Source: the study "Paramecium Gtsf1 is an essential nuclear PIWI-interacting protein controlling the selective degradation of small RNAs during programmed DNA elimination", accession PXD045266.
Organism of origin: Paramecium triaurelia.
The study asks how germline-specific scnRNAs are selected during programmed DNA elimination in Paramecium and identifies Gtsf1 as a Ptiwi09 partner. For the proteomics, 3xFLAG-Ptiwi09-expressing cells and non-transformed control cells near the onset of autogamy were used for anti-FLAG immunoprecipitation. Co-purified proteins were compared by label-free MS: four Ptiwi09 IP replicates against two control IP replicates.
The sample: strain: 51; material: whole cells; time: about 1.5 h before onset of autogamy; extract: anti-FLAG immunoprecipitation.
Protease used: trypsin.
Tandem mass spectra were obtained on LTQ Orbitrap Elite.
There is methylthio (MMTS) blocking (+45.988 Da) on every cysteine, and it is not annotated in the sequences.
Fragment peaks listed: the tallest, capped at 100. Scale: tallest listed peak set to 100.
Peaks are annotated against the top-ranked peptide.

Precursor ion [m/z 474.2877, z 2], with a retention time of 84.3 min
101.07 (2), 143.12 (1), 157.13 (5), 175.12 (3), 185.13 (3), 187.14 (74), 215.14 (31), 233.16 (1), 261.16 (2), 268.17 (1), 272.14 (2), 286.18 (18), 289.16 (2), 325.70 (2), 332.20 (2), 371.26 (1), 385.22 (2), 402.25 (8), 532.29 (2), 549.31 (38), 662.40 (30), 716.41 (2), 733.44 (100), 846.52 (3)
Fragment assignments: 175.12 [y1 +R] | 289.16 [y2 +N] | 402.25 [y3 +L] | 549.31 [y4 +F] | 662.40 [y5 +I] | 733.44 [y6 +A] | 846.52 [y7 +L] | 215.14 [b2 +TL] | 286.18 [b3 +A] | 272.14 [y2-NH3] | 385.22 [y3-NH3] | 532.29 [y4-NH3] | 716.41 [y6-NH3] | 268.17 [b3-H2O] | 187.14 [a2] | 157.13 [int(LA-CO)] | 185.13 [int(LA)] | 233.16 [int(IF-CO)] | 261.16 [int(IF)] | 332.20 [int(AIF)]
Top hit: TLAIFLNR
Chance of being right: 99%
Precursor error: +0.9 ppm; Cleavages seen: 7 of 7; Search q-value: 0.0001; Observed mass: 946.561 Da; Order not shown by the fragments: none